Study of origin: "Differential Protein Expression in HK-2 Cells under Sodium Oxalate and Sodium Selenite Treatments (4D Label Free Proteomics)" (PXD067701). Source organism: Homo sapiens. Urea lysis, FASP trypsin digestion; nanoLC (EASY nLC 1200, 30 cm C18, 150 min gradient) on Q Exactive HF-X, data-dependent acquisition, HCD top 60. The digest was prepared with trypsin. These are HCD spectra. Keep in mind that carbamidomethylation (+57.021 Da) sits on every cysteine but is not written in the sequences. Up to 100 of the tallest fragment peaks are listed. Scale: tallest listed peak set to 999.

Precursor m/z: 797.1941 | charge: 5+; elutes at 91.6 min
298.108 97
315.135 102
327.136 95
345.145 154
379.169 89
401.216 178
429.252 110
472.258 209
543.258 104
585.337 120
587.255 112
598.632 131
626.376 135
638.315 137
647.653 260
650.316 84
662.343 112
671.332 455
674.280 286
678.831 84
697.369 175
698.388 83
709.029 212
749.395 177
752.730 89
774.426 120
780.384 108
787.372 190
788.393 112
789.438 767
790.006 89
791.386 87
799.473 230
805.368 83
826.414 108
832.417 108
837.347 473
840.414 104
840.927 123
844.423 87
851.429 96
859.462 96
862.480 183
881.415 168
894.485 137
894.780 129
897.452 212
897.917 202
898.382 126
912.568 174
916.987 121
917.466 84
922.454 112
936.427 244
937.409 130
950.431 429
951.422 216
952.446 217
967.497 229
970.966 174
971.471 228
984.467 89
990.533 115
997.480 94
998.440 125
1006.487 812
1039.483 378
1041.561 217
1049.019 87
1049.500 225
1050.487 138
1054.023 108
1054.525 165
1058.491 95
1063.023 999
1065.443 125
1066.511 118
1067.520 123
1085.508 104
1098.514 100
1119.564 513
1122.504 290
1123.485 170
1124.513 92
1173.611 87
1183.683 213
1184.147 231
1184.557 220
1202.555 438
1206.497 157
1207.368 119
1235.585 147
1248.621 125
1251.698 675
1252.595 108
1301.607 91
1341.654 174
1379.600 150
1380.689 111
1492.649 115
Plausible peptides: {"EFYHEVHRPSHFLNFALLQEGEVYSADREDLYA": "very likely"}
Modified residues: none | Mass error: +14.6 ppm | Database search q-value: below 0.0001 | Protein match: Pre-mRNA-processing-splicing factor 8 (PRPF8, Q6P2Q9) | Taxon: Homo sapiens | Measured neutral mass: 3980.934 Da | Residues whose order the peaks leave open: E1-V6, H7-R8, P9-L13, Q19-E20, D27-A33
Assigned peaks: 1063.023 is b17^2; 1006.487 is b16^2; 1119.564 is b18^2; 671.332 is b16^3; 1202.555 is y10; 1039.483 is y9; 647.653 is b15^3; 971.471 is b15^2 M+1; 1184.557 is y10-H2O; 952.446 is y8; 897.452 is b14^2; 709.029 is b17^3; 1341.654 is y23-H2O^2; 970.966 is b15^2; 881.415 is y7; 1054.525 is b17-NH3^2; 598.632 is b14^3; 832.417 is b20^3; 1054.023 is b17-H2O^2; 840.414 is b13^2; 315.135 is int(QEG); 1098.514 is b8; 851.429 is b21^3; 997.480 is b16-H2O^2; 1301.607 is y11; 805.368 is b6